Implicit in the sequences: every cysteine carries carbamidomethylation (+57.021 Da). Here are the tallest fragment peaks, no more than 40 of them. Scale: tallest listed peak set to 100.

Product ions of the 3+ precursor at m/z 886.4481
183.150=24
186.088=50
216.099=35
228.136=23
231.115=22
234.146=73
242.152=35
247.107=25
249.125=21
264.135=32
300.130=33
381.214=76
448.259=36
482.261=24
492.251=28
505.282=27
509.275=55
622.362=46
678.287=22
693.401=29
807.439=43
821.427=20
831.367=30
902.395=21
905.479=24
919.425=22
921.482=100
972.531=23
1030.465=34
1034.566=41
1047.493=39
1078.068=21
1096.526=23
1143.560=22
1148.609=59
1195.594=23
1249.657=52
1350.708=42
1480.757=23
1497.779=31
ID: ANNTNYGLAAGIFTTNLNNALQFSK
Reliability: 99%
Modified residues: none
Mass error: -0.8 ppm
Intensity explained: 80%
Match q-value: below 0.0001
From protein: Aldehyde dehydrogenase domain-containing protein (101740694, A0A8R2APB6)
Protein positions: 407-431
Order taken from the database: A1-N2, T4-Y6, G7-L8, A10-G11, S24-K25
Interpreted peaks: b_2 at 186.088, internal NT at 216.099, internal NL at 228.136, internal FT-H2O at 231.115, y_2 at 234.146, internal LQ at 242.152, internal FT at 249.125, b_3 at 300.130, y_3 at 381.214, y_4-NH3 at 492.251, y_4 at 509.275, y_5 at 622.362, b_6 at 678.287, y_6 at 693.401, y_7 at 807.439, b_8-NH3 at 831.367, b_9-NH3 at 902.395, y_17²⁺ at 905.479, b_9 at 919.425, y_8 at 921.482, b_11-NH3 at 1030.465, y_9 at 1034.566, b_11 at 1047.493, b_12-NH3 at 1143.560, y_10 at 1148.609, y_11 at 1249.657, y_12 at 1350.708, y_13-NH3 at 1480.757, y_13 at 1497.779

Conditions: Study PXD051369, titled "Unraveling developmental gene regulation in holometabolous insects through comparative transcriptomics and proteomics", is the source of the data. The material is from Bombyx mori. Recorded for this sample: material: whole animal; time: pupa, day 3 post-pupation; stage: pupa. Cleavage enzyme: trypsin. Precursors were fragmented using HCD; instrument: Orbitrap Exploris 480.